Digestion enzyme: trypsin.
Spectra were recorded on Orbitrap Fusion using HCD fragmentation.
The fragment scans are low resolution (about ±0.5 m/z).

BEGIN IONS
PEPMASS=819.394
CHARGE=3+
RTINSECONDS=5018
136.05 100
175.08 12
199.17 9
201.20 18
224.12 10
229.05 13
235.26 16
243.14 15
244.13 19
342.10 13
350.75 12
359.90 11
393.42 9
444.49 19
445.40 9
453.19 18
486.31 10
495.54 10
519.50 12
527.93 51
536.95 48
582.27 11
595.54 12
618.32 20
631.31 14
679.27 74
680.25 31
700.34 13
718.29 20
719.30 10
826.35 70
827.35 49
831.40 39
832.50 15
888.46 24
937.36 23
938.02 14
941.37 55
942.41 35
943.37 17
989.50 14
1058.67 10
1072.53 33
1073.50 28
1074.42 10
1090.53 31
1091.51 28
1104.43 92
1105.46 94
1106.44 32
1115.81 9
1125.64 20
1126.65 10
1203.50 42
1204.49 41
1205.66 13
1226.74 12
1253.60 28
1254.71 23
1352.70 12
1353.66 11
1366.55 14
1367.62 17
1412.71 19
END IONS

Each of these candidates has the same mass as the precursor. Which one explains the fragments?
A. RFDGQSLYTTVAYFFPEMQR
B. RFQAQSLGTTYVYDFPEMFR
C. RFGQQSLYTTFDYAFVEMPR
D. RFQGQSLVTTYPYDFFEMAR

Choose B, RFQAQSLGTTYVYDFPEMFR. The b and y ion matches total 2 for A, 21 for B, 2 for C and 2 for D.

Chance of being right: 99%
Peak annotations: 136.05 -> Imm-Y, 175.08 -> y1, 359.90 -> b6^2, 453.19 -> y3, 495.54 -> b9^2, 536.95 -> b10-H2O^2, 582.27 -> y4, 618.32 -> b11-H2O^2, 631.31 -> b5, 679.27 -> y5, 680.25 -> y5 isotope, 700.34 -> b6-H2O, 718.29 -> b6, 719.30 -> b6 isotope, 826.35 -> y6, 831.40 -> b7, 832.50 -> b7 isotope, 888.46 -> b8, 938.02 -> b16^2, 941.37 -> y7, 942.41 -> y7 isotope, 989.50 -> b9, 1072.53 -> b10-H2O, 1073.50 -> b10-H2O isotope, 1090.53 -> b10, 1104.43 -> y8, 1203.50 -> y9, 1253.60 -> b11, 1254.71 -> b11 isotope, 1352.70 -> b12, 1353.66 -> b12 isotope, 1366.55 -> y10